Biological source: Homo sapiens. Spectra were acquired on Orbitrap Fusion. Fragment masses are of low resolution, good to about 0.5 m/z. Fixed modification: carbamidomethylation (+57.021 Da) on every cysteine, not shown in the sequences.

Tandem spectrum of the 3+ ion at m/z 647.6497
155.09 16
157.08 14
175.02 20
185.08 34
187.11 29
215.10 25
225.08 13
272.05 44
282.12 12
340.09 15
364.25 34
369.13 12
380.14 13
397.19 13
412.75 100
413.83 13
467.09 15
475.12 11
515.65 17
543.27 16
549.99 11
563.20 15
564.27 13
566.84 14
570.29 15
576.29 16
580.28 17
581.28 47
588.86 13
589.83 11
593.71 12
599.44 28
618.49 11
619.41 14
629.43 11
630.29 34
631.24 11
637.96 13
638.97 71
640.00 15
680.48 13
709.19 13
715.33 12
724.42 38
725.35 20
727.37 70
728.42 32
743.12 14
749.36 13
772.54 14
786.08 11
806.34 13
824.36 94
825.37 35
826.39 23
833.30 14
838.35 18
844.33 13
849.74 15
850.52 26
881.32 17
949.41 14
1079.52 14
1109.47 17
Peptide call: NQHSLYTATTPPSSSPSR(+10) - very high
Calculated mass: 1939.9263 Da; Precursor error: +0.5 ppm; Matched intensity: 47%; Backbone bonds with an ion: 11 of 17; From protein: TGF-beta-activated kinase 1 and MAP3K7-binding protein 3 (TAB3, Q8N5C8); Protein positions: 395-412; Protein's organism: Homo sapiens; Precursor neutral mass: 1939.927 Da
Annotation: 412.75 is y8++, 824.36 is y8+, 727.37 is y7+, 272.05 is y2+, 825.37 is y8+ isotope, 630.29 is y6+, 185.08 is y1+, 364.25 is y7++, 728.42 is y7+ isotope, 215.10 is a2+, 580.28 is b5+, 543.27 is y5+, 467.09 is b4+, 563.20 is b5-NH3+, 1079.52 is y11-H2O+, 225.08 is b2-H2O+, 806.34 is y8-H2O+, 380.14 is b3+, 844.33 is b7+, 715.33 is a6+, 369.13 is y3+, 631.24 is y6+ isotope